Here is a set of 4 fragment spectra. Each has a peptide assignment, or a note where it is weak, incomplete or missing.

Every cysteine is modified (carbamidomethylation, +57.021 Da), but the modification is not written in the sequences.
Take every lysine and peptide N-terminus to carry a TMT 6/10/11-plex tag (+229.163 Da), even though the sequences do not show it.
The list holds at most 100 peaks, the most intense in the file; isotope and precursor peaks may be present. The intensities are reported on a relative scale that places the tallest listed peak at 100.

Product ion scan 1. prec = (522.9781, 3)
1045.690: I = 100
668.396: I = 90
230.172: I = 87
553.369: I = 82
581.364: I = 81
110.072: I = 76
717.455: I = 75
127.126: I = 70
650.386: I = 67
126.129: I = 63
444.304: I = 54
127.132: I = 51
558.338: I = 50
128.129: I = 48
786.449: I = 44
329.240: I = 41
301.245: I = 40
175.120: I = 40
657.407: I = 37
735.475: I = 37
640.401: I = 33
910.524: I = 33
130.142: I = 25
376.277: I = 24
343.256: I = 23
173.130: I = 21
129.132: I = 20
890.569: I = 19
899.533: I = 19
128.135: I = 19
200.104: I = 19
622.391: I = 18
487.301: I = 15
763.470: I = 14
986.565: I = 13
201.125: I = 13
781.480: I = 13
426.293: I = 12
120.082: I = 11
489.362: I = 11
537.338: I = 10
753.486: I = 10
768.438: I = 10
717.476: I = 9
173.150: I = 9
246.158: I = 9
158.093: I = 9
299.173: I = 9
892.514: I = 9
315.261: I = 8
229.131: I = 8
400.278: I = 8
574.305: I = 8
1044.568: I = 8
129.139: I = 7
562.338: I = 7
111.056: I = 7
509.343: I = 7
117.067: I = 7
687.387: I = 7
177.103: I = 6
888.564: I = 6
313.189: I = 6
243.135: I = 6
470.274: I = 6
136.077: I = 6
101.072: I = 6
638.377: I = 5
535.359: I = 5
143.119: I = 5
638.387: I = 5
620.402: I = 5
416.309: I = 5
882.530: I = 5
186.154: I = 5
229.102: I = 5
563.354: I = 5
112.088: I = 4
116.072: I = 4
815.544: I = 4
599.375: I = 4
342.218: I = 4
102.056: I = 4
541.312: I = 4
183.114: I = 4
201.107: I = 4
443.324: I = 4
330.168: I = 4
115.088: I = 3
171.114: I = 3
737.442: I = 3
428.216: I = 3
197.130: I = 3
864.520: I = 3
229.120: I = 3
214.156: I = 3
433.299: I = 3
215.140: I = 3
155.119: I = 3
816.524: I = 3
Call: LTHSLEVAQIAR - very strong, 99%
Molecular formula: C66[13C]4H120N19[15N]O20
Cleavages seen: 10 of 11
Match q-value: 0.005
Measured neutral mass: 1565.912 Da
Order not shown by the fragments: Q9-I10
What each peak is: 175.120 is y1 | 246.158 is y2 | 487.301 is y4 | 558.338 is y5 | 657.407 is y6 | 786.449 is y7 | 899.533 is y8 | 986.565 is y9 | 343.256 is b1 | 444.304 is b2 | 581.364 is b3 | 668.396 is b4 | 781.480 is b5 | 910.524 is b6 | 158.093 is y1-NH3 | 229.131 is y2-NH3 | 342.218 is y3-NH3 | 470.274 is y4-NH3 | 541.312 is y5-NH3 | 768.438 is y7-H2O | 426.293 is b2-H2O | 563.354 is b3-H2O | 650.386 is b4-H2O | 763.470 is b5-H2O | 892.514 is b6-H2O | 315.261 is a1 | 416.309 is a2 | 553.369 is a3 | 640.401 is a4 | 753.486 is a5 | 882.530 is a6 | 143.119 is internal VA-CO | 171.114 is internal VA | 173.130 is internal SL-CO | 183.114 is internal SL-H2O | 200.104 is internal AQ | 201.125 is internal SL | 215.140 is internal LE-CO | 229.120 is internal EV | 243.135 is internal LE | 299.173 is internal VAQ | 313.189 is internal AQI | 330.168 is internal SLE | 428.216 is internal EVAQ | 101.072 is Q immonium | 102.056 is E immonium | 110.072 is H immonium | 112.088 is R-NH3 immonium | 230.172 is whole tag | 126.129 is reporter ion | 127.126 is reporter ion | 127.132 is reporter ion | 128.129 is reporter ion | 128.135 is reporter ion | 129.132 is reporter ion | 129.139 is reporter ion | 130.142 is reporter ion | 201.107 is internal AQ 13C

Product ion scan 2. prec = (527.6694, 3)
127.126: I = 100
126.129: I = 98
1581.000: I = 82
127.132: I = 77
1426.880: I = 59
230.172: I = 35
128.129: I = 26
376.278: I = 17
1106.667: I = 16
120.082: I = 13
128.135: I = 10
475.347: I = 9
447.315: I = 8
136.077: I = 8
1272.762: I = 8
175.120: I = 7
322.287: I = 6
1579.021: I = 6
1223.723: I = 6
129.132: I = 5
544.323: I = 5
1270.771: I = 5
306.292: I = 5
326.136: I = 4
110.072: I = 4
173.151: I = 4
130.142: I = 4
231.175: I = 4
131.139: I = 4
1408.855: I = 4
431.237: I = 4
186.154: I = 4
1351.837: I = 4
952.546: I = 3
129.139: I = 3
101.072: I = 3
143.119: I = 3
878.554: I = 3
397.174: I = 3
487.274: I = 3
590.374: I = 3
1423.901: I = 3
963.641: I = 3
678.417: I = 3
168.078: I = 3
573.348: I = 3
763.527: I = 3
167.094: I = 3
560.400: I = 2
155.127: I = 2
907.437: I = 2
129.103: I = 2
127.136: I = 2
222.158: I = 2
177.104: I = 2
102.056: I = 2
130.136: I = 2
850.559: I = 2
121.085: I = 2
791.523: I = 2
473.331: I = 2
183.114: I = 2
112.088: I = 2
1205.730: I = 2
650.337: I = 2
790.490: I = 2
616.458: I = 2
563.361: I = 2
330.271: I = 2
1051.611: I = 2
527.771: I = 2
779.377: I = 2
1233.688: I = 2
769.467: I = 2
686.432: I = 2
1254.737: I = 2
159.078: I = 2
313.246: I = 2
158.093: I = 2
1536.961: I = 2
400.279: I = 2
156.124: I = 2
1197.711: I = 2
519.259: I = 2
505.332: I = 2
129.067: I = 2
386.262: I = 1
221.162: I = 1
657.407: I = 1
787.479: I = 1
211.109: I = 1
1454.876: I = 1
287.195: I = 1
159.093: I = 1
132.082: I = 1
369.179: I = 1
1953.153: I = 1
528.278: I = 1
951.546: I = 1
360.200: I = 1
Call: GKFSIDVK - strong, 90%
Molecular formula: C65[13C]12H128N13[15N]3O18
Cleavages seen: 6 of 7
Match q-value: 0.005
Measured neutral mass: 1579.986 Da
Order not shown by the fragments: K2-F3
What each peak is: 376.278 is y1 | 475.347 is y2 | 590.374 is y3 | 790.490 is y5 | 287.195 is b1 | 791.523 is b3 | 878.554 is b4 | 1106.667 is b6 | 1205.730 is b7 | 573.348 is y3-NH3 | 686.432 is y4-NH3 | 616.458 is a2 | 763.527 is a3 | 850.559 is a4 | 1581.000 is prec | 120.082 is F immonium | 230.172 is whole tag | 126.129 is reporter ion | 127.126 is reporter ion | 127.132 is reporter ion | 127.136 is reporter ion | 128.129 is reporter ion | 128.135 is reporter ion | 129.132 is reporter ion | 129.139 is reporter ion | 130.136 is reporter ion | 130.142 is reporter ion | 131.139 is reporter ion | 121.085 is F immonium 13C | 231.175 is whole tag 13C

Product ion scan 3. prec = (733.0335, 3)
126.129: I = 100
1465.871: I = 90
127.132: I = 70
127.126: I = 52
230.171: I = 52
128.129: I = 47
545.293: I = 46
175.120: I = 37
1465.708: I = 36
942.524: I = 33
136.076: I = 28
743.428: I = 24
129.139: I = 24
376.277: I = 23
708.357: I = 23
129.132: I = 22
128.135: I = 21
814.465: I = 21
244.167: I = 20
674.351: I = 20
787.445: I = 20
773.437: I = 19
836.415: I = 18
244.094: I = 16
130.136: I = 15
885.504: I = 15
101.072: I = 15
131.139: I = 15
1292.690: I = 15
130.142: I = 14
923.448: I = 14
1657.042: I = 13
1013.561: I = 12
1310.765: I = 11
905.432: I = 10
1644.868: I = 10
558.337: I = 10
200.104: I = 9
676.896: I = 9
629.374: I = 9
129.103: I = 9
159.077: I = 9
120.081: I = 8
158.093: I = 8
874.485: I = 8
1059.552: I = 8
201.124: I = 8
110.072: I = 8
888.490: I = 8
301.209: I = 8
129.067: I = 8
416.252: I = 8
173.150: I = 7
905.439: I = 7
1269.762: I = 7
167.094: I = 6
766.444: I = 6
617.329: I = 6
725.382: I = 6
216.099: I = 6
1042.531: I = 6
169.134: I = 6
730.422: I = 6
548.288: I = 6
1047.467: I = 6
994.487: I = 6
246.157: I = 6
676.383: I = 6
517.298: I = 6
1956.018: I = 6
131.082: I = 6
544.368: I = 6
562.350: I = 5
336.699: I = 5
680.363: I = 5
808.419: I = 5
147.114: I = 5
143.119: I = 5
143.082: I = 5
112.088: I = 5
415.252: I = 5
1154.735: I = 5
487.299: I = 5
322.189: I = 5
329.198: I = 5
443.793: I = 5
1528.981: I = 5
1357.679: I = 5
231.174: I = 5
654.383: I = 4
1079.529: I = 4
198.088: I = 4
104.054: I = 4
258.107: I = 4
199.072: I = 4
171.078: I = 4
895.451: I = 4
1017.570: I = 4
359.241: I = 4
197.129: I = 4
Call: no confident match
Measured neutral mass: 2196.079 Da

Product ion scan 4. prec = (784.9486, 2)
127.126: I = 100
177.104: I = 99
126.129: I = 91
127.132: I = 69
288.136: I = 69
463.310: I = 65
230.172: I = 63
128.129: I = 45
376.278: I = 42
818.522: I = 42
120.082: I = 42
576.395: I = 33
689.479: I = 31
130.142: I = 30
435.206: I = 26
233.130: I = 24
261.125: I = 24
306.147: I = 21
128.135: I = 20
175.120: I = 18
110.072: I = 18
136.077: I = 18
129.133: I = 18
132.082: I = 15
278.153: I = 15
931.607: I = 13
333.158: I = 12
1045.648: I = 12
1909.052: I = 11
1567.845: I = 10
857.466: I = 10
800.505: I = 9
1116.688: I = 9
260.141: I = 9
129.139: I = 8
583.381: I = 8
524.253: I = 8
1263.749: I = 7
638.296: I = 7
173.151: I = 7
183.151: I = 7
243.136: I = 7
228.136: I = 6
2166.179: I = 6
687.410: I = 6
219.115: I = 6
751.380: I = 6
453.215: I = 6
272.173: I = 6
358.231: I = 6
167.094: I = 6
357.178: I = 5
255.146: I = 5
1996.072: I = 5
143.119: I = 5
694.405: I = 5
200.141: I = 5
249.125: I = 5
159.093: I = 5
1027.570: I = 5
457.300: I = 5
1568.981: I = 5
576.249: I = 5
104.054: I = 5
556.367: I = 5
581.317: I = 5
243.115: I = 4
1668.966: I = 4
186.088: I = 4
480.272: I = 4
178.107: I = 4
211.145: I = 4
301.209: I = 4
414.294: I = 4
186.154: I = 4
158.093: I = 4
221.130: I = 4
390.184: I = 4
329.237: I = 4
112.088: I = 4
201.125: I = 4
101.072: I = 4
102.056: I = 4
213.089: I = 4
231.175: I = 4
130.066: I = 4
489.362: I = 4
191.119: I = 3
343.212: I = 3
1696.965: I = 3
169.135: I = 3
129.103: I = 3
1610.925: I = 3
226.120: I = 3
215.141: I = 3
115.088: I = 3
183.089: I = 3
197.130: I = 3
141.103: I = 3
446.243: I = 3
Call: no reliable match
Measured neutral mass: 1567.883 Da

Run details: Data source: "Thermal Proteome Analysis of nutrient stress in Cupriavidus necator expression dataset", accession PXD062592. The sample under study is from Cupriavidus necator H16. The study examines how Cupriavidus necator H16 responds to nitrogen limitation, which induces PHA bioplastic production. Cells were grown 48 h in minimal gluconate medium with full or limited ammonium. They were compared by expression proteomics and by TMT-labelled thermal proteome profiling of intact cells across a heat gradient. The proteins had been digested by trypsin. Data were collected on Q Exactive. Processing: isotope clusters collapsed and converted to charge 1; other peaks left as measured.